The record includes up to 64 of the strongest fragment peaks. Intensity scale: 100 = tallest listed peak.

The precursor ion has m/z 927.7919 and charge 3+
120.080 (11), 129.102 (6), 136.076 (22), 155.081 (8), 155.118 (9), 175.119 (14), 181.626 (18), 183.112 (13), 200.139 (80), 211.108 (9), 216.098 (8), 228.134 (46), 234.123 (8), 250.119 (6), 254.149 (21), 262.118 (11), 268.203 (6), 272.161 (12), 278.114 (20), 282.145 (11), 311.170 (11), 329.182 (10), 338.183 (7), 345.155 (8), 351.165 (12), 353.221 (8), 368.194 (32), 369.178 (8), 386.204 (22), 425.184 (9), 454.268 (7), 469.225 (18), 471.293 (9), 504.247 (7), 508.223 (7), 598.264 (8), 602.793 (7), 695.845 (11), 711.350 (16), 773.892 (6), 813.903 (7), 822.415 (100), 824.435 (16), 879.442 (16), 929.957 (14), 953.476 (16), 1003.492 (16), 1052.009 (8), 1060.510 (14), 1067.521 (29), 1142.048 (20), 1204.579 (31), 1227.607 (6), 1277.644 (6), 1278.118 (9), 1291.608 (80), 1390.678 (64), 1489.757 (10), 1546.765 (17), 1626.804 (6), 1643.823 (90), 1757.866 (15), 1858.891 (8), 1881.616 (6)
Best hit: NLTGIYNFTNPGVVSHNEILEMYR
Est. probability: 0.99
Molecular formula: C124H189N33O38S
Error: -1.9 ppm
Intensity explained: 88%
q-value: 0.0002
Precursor neutral mass: 2780.354 Da
Stretches of unproven order: N1-L2
Peak assignments:
mz,ion
120.080,imm. F
136.076,imm. Y
155.081,internal PG
175.119,y1+
200.139,a2+
211.108,b2-NH3+
216.098,internal TN
228.134,b2+
234.123,internal NF-CO
250.119,internal YN-CO
254.149,internal PGV
262.118,internal NF
272.161,internal LTG
278.114,internal YN
311.170,b3-H2O+
329.182,b3+
338.183,y2+
353.221,internal PGVV
368.194,b4-H2O+
369.178,b4-NH3+
386.204,b4+
425.184,internal YNF
469.225,y3+
598.264,y4+
602.793,y9++
695.845,y11++
711.350,y5+
773.892,y13++
813.903,y14-NH3++
822.415,y14++
824.435,y6+
879.442,y15++
929.957,y16++
953.476,y7+
1003.492,y17++
1052.009,y18-NH3++
1060.510,y18++
1067.521,y8+
1142.048,y19++
1204.579,y9+
1291.608,y10+
1390.678,y11+
1489.757,y12+
1546.765,y13+
1626.804,y14-NH3+
1643.823,y14+
1757.866,y15+
1858.891,y16+

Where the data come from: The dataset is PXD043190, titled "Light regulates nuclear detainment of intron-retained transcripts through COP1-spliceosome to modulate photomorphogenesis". Source species: Arabidopsis thaliana. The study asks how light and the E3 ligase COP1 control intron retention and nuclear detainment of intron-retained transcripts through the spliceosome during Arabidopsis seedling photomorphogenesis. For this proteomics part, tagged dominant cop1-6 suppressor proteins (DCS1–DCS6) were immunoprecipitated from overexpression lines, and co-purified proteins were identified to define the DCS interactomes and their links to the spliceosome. Conditions of this sample: genotype: DCS3 overexpression (HA tag); treatment: immunoprecipitation bait DCS3 (HA tag). Protease used: trypsin. MS instrument: Orbitrap Fusion | fragmentation: HCD.